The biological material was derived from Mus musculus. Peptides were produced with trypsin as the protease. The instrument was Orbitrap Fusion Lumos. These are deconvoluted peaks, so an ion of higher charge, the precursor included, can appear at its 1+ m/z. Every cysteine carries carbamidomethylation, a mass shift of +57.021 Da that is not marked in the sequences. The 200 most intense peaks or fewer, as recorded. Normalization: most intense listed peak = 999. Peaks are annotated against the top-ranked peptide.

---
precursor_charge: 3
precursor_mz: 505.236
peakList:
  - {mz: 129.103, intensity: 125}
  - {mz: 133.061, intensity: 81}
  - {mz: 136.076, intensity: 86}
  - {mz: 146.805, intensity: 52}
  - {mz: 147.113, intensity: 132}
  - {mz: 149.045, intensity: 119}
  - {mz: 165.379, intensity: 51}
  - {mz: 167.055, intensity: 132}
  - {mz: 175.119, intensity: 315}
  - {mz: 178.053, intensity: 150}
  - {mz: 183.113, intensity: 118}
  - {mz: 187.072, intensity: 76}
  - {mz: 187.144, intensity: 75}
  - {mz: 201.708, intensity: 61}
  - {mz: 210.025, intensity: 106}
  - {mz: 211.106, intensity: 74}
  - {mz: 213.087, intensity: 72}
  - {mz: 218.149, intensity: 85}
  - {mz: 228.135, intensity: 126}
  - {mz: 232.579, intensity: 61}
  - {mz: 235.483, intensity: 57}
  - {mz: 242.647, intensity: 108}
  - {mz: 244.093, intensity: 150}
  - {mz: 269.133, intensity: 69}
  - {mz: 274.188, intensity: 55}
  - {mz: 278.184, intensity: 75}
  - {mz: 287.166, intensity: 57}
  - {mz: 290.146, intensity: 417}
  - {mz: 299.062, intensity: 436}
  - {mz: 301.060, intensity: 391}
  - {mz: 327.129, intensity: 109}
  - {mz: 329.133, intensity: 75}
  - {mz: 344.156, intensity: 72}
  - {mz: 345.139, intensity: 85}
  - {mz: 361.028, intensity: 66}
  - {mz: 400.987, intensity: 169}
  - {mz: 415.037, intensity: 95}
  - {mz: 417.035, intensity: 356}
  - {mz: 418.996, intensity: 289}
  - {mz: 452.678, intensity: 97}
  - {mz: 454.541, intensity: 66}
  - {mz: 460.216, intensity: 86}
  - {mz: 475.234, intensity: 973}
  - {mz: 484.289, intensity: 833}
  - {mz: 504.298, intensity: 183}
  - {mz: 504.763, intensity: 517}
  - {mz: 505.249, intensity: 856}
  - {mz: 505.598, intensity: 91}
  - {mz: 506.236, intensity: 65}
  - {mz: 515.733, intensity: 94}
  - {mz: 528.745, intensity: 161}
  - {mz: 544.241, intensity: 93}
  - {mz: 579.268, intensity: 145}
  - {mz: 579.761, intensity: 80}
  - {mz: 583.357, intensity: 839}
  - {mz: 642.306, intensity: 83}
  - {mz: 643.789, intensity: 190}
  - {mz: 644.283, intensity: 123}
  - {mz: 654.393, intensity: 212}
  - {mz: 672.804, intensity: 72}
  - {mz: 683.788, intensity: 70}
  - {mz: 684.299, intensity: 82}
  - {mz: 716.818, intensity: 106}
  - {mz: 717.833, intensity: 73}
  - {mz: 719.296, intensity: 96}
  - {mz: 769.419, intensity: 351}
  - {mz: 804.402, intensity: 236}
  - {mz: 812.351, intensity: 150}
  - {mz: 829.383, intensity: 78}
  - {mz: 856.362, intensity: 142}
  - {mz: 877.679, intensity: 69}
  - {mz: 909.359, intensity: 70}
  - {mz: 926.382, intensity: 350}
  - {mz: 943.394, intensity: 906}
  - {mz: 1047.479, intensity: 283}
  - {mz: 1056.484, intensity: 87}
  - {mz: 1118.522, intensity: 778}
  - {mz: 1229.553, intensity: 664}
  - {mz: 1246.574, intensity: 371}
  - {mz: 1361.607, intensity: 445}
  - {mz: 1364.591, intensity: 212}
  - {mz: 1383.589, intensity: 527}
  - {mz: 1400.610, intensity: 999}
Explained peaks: 129.103 (y1-H2O) | 147.113 (y1) | 211.106 (b2-NH3) | 218.149 (y2) | 228.135 (b2) | 327.129 (NET-H2O internal) | 345.139 (NET internal) | 475.234 (y4) | 528.745 (y9^2+) | 579.268 (y10^2+) | 643.789 (y11^2+) | 684.299 (b12^2+) | 719.296 (y6) | 856.362 (y7) | 943.394 (y8) | 1056.484 (y9) | 1118.522 (b10-H2O) | 1383.589 (y12-NH3) | 1400.610 (y12)
Best candidate: INETISHEDPCAK
Reliability: secure
Next best: n/a
PTMs: only the fixed ones; Elemental formula: C62H100N18O24S; Bonds covered: 10 of 12; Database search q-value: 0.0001; Taxon: Mus musculus; Observed mass: 1512.686 Da